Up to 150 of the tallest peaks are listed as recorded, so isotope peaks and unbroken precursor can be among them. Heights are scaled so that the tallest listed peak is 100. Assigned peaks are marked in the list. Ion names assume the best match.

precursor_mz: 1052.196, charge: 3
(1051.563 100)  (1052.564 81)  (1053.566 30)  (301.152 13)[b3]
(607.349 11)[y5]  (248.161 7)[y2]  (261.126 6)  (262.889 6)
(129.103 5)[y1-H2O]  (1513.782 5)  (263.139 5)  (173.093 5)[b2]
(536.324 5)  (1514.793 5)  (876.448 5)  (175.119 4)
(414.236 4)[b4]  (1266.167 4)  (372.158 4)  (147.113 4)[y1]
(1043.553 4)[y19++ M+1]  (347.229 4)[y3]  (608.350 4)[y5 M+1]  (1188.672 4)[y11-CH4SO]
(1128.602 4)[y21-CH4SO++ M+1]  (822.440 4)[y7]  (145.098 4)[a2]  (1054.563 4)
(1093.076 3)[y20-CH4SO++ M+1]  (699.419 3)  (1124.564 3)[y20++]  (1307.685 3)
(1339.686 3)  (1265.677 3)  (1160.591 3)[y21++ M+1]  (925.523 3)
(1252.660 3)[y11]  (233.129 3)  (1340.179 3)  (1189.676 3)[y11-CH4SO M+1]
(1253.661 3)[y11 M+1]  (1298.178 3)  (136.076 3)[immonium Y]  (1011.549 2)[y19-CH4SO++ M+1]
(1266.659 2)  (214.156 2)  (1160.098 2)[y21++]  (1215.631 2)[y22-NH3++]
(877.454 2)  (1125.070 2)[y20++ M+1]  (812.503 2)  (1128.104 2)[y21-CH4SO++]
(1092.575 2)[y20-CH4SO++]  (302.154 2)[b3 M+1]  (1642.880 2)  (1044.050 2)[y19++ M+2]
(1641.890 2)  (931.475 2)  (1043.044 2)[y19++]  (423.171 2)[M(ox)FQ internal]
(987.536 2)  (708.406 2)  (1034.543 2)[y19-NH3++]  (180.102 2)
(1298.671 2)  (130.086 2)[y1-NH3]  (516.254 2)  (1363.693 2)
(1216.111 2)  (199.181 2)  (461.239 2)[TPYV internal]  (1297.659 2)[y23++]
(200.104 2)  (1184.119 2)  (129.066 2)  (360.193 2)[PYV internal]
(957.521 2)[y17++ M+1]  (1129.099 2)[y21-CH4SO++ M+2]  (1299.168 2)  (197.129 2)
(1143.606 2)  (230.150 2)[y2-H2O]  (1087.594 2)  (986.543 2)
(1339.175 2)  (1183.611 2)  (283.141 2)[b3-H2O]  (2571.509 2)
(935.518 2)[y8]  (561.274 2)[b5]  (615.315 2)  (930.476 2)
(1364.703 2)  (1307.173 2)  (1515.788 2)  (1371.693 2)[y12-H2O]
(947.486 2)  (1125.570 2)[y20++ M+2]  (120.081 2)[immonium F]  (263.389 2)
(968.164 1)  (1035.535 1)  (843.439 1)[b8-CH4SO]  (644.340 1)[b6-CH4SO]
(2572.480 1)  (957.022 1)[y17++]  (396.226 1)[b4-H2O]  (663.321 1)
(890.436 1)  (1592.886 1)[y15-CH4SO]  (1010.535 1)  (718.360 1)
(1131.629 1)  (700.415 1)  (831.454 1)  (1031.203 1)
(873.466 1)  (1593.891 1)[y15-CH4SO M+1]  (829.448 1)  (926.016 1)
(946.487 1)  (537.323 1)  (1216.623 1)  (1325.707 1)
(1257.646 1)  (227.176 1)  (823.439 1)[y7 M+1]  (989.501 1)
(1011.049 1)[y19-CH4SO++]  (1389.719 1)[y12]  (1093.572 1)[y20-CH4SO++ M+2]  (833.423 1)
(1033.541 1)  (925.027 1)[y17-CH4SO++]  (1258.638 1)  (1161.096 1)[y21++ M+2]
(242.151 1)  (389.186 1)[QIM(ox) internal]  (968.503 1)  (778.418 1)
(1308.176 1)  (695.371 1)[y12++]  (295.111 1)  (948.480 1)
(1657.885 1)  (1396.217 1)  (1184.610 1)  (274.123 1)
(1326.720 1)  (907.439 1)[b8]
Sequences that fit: {"TAQIM(ox)FQAYGDKQGPLHGM(ox)LINTPYVTK": "99%"}
Modified residues: oxidation on M5 and oxidation on M19
Molecular formula: C141H220N36O42S2
Monoisotopic mass: 3153.5627 Da
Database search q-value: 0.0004
From protein: Acetyl-CoA carboxylase 1 (ACACA, Q13085)
Location: 1553-1580
Taxon: Homo sapiens
Measured neutral mass: 3153.566 Da
Residues whose order the peaks leave open: T1-A2, F6-Q7, G10-D11, K12-L16, G18-L20, N22-T23, P24-Y25

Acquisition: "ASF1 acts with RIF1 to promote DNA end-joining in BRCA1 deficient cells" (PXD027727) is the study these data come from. Sampled organism(s): Homo sapiens. Experimental condition: strain: HEK293T; material: cells; genotype: SFB tag knock-in at endogenous RIF1 N-terminus; treatment: bait: SFB-RIF1; extract: soluble fraction, tandem affinity purification. The digesting enzyme was trypsin. Acquisition: HCD on Q Exactive HF.